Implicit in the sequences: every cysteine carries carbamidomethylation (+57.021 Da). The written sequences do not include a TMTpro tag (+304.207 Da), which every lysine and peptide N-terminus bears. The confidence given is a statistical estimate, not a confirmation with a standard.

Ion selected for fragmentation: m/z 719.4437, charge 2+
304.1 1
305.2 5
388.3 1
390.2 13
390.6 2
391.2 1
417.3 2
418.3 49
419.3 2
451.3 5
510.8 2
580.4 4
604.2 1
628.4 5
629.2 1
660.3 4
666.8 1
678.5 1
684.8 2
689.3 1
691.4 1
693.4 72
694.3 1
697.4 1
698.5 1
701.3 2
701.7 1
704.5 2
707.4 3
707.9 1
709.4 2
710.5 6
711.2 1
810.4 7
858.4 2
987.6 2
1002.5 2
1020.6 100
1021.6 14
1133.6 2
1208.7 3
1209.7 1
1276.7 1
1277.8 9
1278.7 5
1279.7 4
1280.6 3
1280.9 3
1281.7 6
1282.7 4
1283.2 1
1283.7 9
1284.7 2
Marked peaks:
390.2: a1
418.3: b1
419.3: b1 iso1
451.3: y1
580.4: y2
628.4: b3
709.4: y3
710.5: parent-H2O^2
810.4: y4
987.6: b6
1020.6: y6
1021.6: y6 iso1
Interpretation: IPITEEK (very high)
Mods: only the fixed ones
Protein: cAMP-binding proteins-catabolite gene activator and regulatory subunit of cAMP-dependent protein kinase (KY5_0683, A0A291Q1T7)
Organism: Streptomyces formicae
Measured neutral mass: 1436.873 Da
Order not fixed by the main ion series: P2-I3

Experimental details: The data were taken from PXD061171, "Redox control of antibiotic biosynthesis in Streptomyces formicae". Sample: Streptomyces formicae. Sample details: material: whole-cell biomass; medium: SFM agar; time: 5 days growth. Protein digestion was performed with trypsin. The measurements used Orbitrap Eclipse as the mass spectrometer and CID for fragmentation. Fragment masses are of low resolution, good to about 0.5 m/z.